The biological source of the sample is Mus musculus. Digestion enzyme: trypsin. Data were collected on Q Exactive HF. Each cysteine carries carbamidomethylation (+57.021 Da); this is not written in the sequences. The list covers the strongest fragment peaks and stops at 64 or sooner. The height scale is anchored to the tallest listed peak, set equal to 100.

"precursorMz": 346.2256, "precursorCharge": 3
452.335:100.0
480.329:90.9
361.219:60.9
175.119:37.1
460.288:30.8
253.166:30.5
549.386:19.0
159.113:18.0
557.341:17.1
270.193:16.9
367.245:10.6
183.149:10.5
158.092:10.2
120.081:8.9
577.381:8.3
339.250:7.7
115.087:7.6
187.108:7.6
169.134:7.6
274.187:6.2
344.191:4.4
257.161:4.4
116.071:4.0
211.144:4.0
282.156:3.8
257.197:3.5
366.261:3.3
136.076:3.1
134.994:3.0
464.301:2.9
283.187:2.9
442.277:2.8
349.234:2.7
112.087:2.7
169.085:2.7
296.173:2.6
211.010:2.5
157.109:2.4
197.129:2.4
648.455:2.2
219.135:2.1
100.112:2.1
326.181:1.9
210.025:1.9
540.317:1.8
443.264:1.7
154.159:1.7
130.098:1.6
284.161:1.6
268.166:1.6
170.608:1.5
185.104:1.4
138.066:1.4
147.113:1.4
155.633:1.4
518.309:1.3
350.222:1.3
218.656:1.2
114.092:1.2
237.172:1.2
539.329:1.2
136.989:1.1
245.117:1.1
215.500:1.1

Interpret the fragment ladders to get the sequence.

Since the precursor at m/z 346.2256 has charge 3+, its neutral mass is 1035.655 Da.

y series, read from the C-terminus, beginning at water plus a proton (19.018):
y1 175.119: +156.101 = R
y2 274.187: +99.068 = V
y3 361.219: +87.032 = S
y4 460.288: +99.069 = V
y5 557.341: +97.053 = P
From the last y ion to the whole peptide (MH+): 479.32 = residues not identified by this step

Here is the b series, read from the N-terminus and starting from a proton (1.007):
b2 270.193: +269.186 = maybe L/I + R; order not shown
b3 367.245: +97.052 = P
b4 480.329: +113.084 = L/I
b5 577.381: +97.052 = P

Combined: {269.186}PLPVSVR. These steps give only the mass of each gap. Any L could be I.

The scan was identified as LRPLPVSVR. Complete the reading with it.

LR weighs 269.185, for the gap of 269.186.
Peptide mass: 1035.655 Da (calculated).

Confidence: 99%
Ion assignments: 175.119 y1; 274.187 y2; 361.219 y3; 460.288 y4; 557.341 y5; 270.193 b2; 367.245 b3; 480.329 b4; 577.381 b5; 157.109 y1-H2O; 158.092 y1-NH3; 257.161 y2-NH3; 344.191 y3-NH3; 442.277 y4-H2O; 443.264 y4-NH3; 539.329 y5-H2O; 540.317 y5-NH3; 253.166 b2-NH3; 349.234 b3-H2O; 350.222 b3-NH3; 339.250 a3; 452.335 a4; 549.386 a5; 159.113 internal VS-CO; 169.134 internal PV-CO; 183.149 internal PL-CO; 187.108 internal VS; 197.129 internal PV; 211.144 internal PL; 284.161 internal PVS; 464.301 internal RPLP; 112.087 immonium R-NH3